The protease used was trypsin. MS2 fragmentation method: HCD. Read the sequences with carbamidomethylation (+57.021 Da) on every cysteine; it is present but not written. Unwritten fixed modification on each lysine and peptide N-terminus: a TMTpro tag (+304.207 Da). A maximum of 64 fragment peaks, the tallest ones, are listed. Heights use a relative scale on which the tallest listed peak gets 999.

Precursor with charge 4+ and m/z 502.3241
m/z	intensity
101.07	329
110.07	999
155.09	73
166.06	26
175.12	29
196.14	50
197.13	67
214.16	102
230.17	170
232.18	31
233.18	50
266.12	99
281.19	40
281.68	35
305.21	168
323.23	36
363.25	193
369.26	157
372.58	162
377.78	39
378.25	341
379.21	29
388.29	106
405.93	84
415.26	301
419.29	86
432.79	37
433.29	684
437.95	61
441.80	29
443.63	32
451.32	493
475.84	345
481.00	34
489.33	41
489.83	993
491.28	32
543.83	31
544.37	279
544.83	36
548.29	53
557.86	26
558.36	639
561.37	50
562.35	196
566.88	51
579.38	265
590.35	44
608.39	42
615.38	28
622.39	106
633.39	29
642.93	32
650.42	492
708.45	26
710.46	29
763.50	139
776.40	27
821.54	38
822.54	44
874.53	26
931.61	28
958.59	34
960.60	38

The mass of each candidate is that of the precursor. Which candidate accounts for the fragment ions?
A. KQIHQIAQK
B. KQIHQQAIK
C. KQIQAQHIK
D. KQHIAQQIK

(A)

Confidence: 0.99
Interpreted peaks: [(101.07, "imm Q"), (110.07, "imm H"), (266.12, "int(HQ)"), (281.68, "y2-NH3++"), (305.21, "intact tag"), (369.26, "b1++"), (372.58, "b4+++"), (379.21, "int(QIH)"), (415.26, "b5+++"), (433.29, "b2++"), (451.32, "y1"), (489.83, "b3++"), (558.36, "b4++"), (561.37, "y2-H2O"), (562.35, "y2-NH3"), (579.38, "y2"), (622.39, "b5++"), (633.39, "y3-NH3"), (650.42, "y3"), (763.50, "y4"), (874.53, "y5-NH3")]